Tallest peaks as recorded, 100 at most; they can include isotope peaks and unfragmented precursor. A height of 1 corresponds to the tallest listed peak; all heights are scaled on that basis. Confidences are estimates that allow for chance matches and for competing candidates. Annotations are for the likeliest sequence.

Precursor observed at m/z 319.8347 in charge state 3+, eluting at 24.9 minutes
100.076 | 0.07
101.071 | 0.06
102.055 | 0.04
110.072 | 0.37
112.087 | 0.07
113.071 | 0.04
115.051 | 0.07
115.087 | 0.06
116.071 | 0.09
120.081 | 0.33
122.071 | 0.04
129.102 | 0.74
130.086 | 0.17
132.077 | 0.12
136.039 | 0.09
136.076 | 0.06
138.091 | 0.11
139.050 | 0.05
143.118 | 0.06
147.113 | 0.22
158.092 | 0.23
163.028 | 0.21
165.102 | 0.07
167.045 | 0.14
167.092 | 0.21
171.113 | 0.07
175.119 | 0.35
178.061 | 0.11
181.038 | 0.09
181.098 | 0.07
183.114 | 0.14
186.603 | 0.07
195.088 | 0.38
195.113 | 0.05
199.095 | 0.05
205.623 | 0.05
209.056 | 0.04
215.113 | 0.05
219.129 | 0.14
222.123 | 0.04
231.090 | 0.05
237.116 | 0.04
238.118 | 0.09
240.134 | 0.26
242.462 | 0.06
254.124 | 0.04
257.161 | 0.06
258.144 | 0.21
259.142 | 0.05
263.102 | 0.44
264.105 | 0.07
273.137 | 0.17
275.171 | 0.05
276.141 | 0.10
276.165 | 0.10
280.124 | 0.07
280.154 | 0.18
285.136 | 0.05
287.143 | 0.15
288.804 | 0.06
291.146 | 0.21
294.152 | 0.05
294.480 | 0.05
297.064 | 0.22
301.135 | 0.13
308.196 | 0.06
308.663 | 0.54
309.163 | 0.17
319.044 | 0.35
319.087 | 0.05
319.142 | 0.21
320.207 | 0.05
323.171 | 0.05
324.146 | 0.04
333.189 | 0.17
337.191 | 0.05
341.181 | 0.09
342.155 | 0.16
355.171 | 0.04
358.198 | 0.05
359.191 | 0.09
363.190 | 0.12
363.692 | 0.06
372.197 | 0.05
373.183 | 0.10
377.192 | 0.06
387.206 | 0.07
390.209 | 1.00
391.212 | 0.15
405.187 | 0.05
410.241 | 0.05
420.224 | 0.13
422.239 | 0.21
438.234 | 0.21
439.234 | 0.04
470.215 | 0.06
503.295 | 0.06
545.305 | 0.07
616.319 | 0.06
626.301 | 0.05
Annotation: 147.113 is y1 +K, 275.171 is y2 +Q, 138.091 is y2++, 422.239 is y3 +F, 280.154 is y4++ +H, 616.319 is y5 +G, 308.663 is y5++, 358.198 is y6++ +V, 129.102 is y1-H2O, 130.086 is y1-NH3, 257.161 is y2-H2O, 258.144 is y2-NH3, 215.113 is a2, 342.155 is int. GHF, 470.215 is int. GHFQ, 101.071 is imm(Q), 110.072 is imm(H), 120.081 is imm(F), 309.163 is y5++ isotope
Candidate: NQVGHFQK - firm
Mods: none
Calculated monoisotopic mass: 956.4828 Da
Precursor mass error: -0.6 ppm
Matched intensity: 29%
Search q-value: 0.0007

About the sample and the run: In terms of species, the sample is from Arabidopsis thaliana. Cleaved with trypsin. The instrument was Q Exactive Plus, and the fragmentation method was HCD.